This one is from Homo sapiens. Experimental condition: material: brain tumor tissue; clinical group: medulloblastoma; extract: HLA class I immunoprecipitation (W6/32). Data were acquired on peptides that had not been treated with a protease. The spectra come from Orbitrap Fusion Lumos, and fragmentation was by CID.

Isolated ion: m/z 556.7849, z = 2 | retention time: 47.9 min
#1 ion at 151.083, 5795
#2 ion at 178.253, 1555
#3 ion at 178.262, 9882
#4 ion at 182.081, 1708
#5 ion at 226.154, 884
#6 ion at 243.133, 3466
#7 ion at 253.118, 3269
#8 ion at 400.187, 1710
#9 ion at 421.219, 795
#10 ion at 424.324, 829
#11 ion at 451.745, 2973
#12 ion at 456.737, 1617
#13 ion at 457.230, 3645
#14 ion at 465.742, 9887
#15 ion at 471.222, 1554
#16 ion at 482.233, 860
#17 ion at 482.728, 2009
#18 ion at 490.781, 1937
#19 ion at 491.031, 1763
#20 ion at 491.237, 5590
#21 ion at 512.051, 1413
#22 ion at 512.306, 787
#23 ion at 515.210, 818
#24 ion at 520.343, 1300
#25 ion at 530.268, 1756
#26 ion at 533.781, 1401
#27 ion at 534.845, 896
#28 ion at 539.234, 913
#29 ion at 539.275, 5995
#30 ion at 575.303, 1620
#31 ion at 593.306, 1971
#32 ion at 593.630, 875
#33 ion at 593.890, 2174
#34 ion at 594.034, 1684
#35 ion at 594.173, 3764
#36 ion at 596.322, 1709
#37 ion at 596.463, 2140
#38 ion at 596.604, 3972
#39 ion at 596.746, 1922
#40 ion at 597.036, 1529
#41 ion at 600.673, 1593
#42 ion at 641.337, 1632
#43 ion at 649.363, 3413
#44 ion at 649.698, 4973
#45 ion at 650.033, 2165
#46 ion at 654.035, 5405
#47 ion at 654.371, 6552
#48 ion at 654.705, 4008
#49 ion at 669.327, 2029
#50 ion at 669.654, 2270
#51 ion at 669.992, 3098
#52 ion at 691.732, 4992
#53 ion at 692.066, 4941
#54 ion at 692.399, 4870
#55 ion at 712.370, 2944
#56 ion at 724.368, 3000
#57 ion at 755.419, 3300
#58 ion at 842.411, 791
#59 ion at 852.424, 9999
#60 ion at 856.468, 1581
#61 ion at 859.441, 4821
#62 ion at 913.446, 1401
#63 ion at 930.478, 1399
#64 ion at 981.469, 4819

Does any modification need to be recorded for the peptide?
Nope.

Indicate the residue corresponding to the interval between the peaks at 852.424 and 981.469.
A gap of 129.045 fits glutamate (E), residue mass 129.043.

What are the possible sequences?
KPYTSFQEL (confidence 95%)

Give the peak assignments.
m/z 226.15: b2
m/z 724.37: b6
m/z 852.42: b7
m/z 981.47: b8
m/z 491.24: b8(2+)
m/z 243.13: y2-18
m/z 482.23: b8-18(2+)
m/z 482.73: b8-17(2+)
Probably co-isolated: QRQDIAFAY, charge 2, m/z 556.28; its peaks: y1 182.08, y2 253.12, y3 400.19, y4 471.22, b5 641.34, b6 712.37, b7 859.44, b8 930.48